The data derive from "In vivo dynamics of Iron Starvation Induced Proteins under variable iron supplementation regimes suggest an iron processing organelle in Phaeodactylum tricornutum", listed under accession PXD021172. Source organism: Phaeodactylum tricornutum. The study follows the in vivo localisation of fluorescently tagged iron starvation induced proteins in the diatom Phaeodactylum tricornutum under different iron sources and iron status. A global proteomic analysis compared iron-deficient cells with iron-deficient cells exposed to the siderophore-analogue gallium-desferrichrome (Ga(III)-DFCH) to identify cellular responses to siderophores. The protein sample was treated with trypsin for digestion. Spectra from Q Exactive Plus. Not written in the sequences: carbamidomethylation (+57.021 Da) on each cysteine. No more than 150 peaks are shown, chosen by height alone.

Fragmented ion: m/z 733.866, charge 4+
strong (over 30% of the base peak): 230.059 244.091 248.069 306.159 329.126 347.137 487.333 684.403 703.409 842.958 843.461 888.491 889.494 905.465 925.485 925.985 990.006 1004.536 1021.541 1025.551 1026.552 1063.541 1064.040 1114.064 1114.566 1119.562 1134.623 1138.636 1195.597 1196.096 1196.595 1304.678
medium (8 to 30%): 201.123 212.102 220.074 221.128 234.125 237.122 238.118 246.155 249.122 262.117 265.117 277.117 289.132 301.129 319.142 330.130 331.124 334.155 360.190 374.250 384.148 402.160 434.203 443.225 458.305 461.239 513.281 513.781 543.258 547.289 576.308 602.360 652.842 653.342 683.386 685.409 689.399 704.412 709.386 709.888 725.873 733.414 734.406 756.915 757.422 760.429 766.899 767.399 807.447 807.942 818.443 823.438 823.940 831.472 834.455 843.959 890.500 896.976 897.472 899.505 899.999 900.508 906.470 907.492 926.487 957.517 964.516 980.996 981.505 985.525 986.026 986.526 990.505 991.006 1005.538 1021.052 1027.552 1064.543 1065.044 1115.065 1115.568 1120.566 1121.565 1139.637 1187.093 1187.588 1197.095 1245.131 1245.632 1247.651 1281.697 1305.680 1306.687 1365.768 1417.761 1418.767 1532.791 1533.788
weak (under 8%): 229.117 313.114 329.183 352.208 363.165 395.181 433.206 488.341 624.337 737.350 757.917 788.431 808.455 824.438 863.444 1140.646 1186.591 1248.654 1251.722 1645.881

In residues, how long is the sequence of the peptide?
Peptide length = 26 residues.

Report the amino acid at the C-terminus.
Residue: arginine (R).

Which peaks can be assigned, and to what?
int(LD-CO) (201.123), a2 (220.074), int(TF-CO) (221.128), int(LD) (229.117), b2-H2O (230.059), int(YT-CO) (237.122), y2 (246.155), b2 (248.069), int(TF) (249.122), int(YT) (265.117), int(FE) (277.117), a3 (319.142), b3-H2O (329.126), b3-H2O isotope (330.130), b3 (347.137), y6++ (352.208), int(PVY) (360.190), y3 (374.250), int(GFLD) (433.206), int(PVYT) (461.239), y4 (487.333), y4 isotope (488.341), b5 (543.258), y5 (602.360), y11++ (624.337), y12++ (652.842), y12++ isotope (653.342), y6 (703.409), y6 isotope (704.412), y13++ (709.386), y13++ isotope (709.888), int(PVYTFE) (737.350), y14++ (766.899), y14++ isotope (767.399), y7 (818.443), y15++ (823.438), y15++ isotope (823.940), y15++ 2nd isotope (824.438), y16++ (896.976), y16++ isotope (897.472), y8 (905.465), y8 isotope (906.470), y17++ (925.485), y17++ isotope (925.985), y17++ 2nd isotope (926.487), y18-H2O++ (980.996), y18-H2O++ isotope (981.505), y18++ (990.006), y18++ isotope (990.505), y18++ 2nd isotope (991.006), y9 (1004.536), y9 isotope (1005.538), y19++ (1063.541), y19++ isotope (1064.040), y19++ 2nd isotope (1064.543), y19++ 3rd isotope (1065.044), y20++ (1114.064), y20++ isotope (1114.566), y20++ 2nd isotope (1115.065), y20++ 3rd isotope (1115.568), y10 (1119.562), y10 isotope (1120.566), y10 2nd isotope (1121.565), y21-H2O++ (1186.591), y21-H2O++ isotope (1187.093), y21-H2O++ 2nd isotope (1187.588), y21++ (1195.597), y21++ isotope (1196.096), y21++ 2nd isotope (1196.595), y21++ 3rd isotope (1197.095), y22++ (1245.131), y22++ isotope (1245.632), y11 (1247.651), y11 isotope (1248.654), y12 (1304.678), y12 isotope (1305.680), y12 2nd isotope (1306.687), y13 (1417.761), y13 isotope (1418.767), y14 (1532.791), y14 isotope (1533.788), y15 (1645.881)

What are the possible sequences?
{"CSVPVYTFEGFLDLGKDVSDTDLKAR": "99%"}
Another precursor seems to contribute: ASAGDIATFNILHGFPEALVR, charge 3, m/z 733.72; its peaks: b5 (402.160), y4 (458.305), y6 (684.403), y7 (831.472), y8 (888.491), y9 (1025.551), y10 (1138.636), y11 (1251.722), y12 (1365.768)